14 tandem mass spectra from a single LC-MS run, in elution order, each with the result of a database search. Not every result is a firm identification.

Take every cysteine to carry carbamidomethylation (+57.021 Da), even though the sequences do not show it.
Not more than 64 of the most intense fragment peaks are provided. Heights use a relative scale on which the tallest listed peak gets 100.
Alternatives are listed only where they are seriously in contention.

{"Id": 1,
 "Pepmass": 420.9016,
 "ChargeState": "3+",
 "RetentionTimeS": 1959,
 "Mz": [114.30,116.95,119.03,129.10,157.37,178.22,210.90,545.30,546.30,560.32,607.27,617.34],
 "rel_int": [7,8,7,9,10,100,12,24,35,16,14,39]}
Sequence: KTLDSVAK[GG]ER
Confidence: probable, 90%
Ion assignments:
y(4) 617.34
y(3) 546.30
b(5) 545.30

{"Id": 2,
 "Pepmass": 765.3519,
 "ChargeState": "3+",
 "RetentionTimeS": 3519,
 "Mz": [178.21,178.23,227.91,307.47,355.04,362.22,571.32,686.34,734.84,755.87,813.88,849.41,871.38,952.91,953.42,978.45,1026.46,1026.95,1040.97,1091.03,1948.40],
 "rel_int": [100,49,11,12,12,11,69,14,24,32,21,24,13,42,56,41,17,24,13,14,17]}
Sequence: K[GG]FYDANYDGKEYDPVEAR
Confidence: probable, 90%
Ion assignments:
y(5) 571.32
y(16)++ 952.91
y(8) 978.45
y(7) 849.41
y(14)++ 813.88
y(17)++ 1026.46
y(6) 686.34
y(15)++ 871.38
a(2) 362.22

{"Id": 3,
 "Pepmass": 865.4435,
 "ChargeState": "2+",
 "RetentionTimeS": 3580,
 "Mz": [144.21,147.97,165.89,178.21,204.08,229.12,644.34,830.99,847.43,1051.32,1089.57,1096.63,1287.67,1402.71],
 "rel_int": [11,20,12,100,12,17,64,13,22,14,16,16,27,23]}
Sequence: EVVDPTK[GG]CNLLAEK
Confidence: probable, 90%
Ion assignments:
y(10)++ 644.34
y(10) 1287.67
y(11) 1402.71
y(7) 847.43
b(2) 229.12
y(8) 1089.57

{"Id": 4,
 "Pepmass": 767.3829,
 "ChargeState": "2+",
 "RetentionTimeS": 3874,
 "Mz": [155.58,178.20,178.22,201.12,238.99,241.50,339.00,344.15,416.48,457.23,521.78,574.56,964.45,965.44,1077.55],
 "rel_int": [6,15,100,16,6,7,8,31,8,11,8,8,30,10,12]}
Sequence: DIDILNSAGK[GG]MDK
Confidence: probable, 85%
Other contenders: DIDILNSAGKMDK[GG] - unlikely, 5%
Ion assignments (top candidate):
b(3) 344.15
y(8) 964.45
a(2) 201.12
y(9) 1077.55
b(4) 457.23

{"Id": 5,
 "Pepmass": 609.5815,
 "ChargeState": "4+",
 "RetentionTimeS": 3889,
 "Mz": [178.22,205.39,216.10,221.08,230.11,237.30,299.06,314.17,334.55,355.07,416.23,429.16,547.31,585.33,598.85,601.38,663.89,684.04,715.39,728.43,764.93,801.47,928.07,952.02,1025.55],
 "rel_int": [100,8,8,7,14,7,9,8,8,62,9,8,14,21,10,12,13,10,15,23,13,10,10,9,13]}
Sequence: GVTQFGNK[GG]YIQQTKPLTLER
Confidence: possible, 55%
Other contenders: GVTQFGNKYIQQTK[GG]PLTLER - unlikely, 5%
Ion assignments (top candidate):
y(6) 728.43
y(11)++ 663.89
y(16)++ 1025.55
y(16)+++ 684.04
y(15)++ 952.02

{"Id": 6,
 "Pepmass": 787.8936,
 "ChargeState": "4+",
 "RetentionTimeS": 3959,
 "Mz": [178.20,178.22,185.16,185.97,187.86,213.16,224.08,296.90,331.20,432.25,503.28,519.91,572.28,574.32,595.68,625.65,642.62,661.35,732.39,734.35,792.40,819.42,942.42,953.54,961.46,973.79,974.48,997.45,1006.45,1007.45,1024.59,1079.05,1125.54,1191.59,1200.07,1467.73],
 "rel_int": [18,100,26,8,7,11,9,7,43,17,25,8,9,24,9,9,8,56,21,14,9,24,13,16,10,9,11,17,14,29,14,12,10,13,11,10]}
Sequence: VLQQK[GG]LEAIEDDSVKETDSSSASAATPSK
Confidence: probable, 90%
Ion assignments:
y(7) 661.35
y(3) 331.20
a(2) 185.16
y(5) 503.28
y(9) 819.42
y(6) 574.32
y(8) 732.39
y(20)-H2O++ 997.45
y(4) 432.25
b(7) 953.54
b(8) 1024.59
y(20)++ 1006.45
b(2) 213.16
b(21)-H2O++ 1200.07
b(13)++ 792.40

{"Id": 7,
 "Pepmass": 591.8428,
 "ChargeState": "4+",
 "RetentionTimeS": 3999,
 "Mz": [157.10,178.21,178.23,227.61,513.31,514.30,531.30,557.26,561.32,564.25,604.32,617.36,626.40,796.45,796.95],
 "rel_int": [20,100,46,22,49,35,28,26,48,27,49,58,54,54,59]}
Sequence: RGSVLLFPSRPGLLK[GG]DPGVGGK
Confidence: possible, 60%
Ion assignments:
y(15)++ iso1 796.95
y(12)-H2O++ 617.36
b(6) 626.40
y(15)++ 796.45
b(5) 513.31
y(6) 514.30
y(15)+++ 531.30
GV internal 157.10

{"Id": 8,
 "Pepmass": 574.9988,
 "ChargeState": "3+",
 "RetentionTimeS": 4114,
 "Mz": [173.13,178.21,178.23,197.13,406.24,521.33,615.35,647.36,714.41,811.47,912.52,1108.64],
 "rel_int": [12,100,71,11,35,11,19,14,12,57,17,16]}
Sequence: LSAMLVPVTPEVK[GG]PK
Confidence: likely, 75%
Other contenders: LSAMLVPVTPEVKPK[GG] - unlikely, 10%
Ion assignments (top candidate):
b(8) 811.47
y(6)++ 406.24
b(6) 615.35
b(9) 912.52
y(9) 1108.64
y(5) 714.41
a(2) 173.13
VP internal 197.13

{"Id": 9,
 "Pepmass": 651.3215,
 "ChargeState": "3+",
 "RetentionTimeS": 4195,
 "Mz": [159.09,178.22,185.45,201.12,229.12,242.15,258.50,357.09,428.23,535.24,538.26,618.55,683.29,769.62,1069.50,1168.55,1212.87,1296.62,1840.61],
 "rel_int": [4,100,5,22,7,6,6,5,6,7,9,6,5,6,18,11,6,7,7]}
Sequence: DLQWIQVSDSK[GG]EAYR
Confidence: probable, 90%
Ion assignments:
a(2) 201.12
y(8) 1069.50
y(9) 1168.55
y(4) 538.26
b(2) 229.12
y(10) 1296.62
y(8)++ 535.24
LQW internal 428.23
imm(W) 159.09

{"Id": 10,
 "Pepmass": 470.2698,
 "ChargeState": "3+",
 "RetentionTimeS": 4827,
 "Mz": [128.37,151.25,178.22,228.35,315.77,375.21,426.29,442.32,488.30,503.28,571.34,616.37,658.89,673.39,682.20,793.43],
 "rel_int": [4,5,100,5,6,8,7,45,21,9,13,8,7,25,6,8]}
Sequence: RFALTFGLDQLK
Confidence: possible, 60%
Other contenders: RFALTFGLDQIK - unlikely, 30%
Ion assignments (top candidate):
y(6) 673.39
b(4) 488.30
b(5)-H2O 571.34
y(4) 503.28
y(5) 616.37
b(3) 375.21
b(7) 793.43

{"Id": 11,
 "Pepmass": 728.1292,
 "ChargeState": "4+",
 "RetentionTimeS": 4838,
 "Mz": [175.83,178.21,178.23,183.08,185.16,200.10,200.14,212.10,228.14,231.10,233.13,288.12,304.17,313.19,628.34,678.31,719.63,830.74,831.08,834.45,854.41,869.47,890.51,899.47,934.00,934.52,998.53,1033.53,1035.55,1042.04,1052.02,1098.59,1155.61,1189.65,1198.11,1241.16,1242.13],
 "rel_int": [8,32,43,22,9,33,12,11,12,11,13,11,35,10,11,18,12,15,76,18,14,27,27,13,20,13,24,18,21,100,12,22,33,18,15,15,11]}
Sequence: AQTEGINISEEALNHLGEIGTK[GG]TTLR
Confidence: probable, 90%
Ion assignments:
y(18)++ 1042.04
y(20)++ 1155.61
b(2) 200.10
y(15)++ 869.47
y(7) 890.51
y(17)++ 998.53
y(19)++ 1098.59
b(2)-NH3 183.08
y(16)++ 934.00
y(18)-NH3++ 1033.53
y(10) 1189.65
IN-CO internal 200.14
IN internal 228.14
TEG internal 288.12
TE internal 231.10

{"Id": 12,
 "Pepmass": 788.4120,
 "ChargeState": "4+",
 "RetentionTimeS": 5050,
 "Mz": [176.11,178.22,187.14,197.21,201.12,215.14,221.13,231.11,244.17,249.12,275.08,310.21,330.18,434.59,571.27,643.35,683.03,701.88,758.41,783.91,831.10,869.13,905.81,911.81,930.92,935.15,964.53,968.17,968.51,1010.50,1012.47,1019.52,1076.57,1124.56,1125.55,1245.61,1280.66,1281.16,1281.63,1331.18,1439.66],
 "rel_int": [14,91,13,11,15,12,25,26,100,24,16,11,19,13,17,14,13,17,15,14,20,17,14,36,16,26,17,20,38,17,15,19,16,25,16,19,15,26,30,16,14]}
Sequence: FTVAELK[GG]QLVARPDVVEMHDVTAQDPK
Confidence: probable, 90%
Ion assignments:
y(2) 244.17
b(2)-H2O 231.11
y(24)+++ 935.15
y(20)++ 1124.56
a(2) 221.13
b(2) 249.12
y(25)+++ 968.17
b(3)-H2O 330.18
y(9) 1010.50
y(10)++ 571.27
y(7) 758.41
b(6)-H2O 643.35
precursor-H2O++++ 783.91

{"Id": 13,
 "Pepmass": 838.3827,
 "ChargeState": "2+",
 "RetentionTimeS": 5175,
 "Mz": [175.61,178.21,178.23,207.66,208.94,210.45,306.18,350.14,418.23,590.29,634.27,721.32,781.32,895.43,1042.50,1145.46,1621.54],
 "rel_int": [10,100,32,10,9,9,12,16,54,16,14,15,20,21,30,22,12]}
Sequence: SFDFHFGFCIPSSK
Confidence: confident, 99%
Ion assignments:
y(4) 418.23
y(9) 1042.50
b(9) 1145.46
y(8) 895.43
b(6) 781.32
b(3) 350.14
y(10)++ 590.29
y(12)++ 721.32
b(5) 634.27

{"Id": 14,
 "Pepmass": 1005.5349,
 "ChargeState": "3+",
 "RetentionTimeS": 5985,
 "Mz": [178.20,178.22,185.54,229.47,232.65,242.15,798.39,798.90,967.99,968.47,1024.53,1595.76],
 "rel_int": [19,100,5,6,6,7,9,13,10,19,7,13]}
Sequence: LQSNALLVQLPELPSK[GG]NLFFNMNNR
Confidence: possible, 60%
Ion assignments:
y(12)++ iso1 798.90
y(12) 1595.76
y(15)++ 967.99
y(12)++ 798.39
y(16)++ 1024.53
b(2) 242.15

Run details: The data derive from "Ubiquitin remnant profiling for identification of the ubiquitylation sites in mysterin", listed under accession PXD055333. Sample source (organism): Homo sapiens. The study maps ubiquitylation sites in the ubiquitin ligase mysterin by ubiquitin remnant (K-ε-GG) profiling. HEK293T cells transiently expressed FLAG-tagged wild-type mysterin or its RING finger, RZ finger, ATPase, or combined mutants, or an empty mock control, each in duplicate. Protease for the digest: trypsin. Spectra were recorded on Orbitrap Fusion Lumos using HCD fragmentation.